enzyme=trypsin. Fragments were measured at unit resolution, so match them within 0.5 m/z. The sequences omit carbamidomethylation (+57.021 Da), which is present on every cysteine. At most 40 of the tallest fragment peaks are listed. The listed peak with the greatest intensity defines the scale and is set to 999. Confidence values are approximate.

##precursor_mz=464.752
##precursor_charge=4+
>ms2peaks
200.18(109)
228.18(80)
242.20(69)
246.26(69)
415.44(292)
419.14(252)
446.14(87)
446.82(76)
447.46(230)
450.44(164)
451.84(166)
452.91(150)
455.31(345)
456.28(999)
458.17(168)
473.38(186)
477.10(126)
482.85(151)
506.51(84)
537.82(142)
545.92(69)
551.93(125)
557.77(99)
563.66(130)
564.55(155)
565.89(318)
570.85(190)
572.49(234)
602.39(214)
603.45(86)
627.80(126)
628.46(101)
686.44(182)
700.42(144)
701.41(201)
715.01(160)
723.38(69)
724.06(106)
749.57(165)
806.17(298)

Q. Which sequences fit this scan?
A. GKPQPFKVEDQENIVK
Probability correct: 99%
Alternative assignments: none close

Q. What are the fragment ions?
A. y2 246.26, y4 473.38, y5 602.39, y11^3+ 450.44, y12^2+ 723.38, y12^3+ 482.85, b9^2+ 506.51, b10^2+ 563.66, b11^2+ 627.80, b11^3+ 419.14, b13^2+ 749.57, b14^2+ 806.17, b15^3+ 570.85, y2-H2O 228.18, y4-H2O 455.31, y4-NH3 or b12-H2O^3+ 456.28, y5 M+1 603.45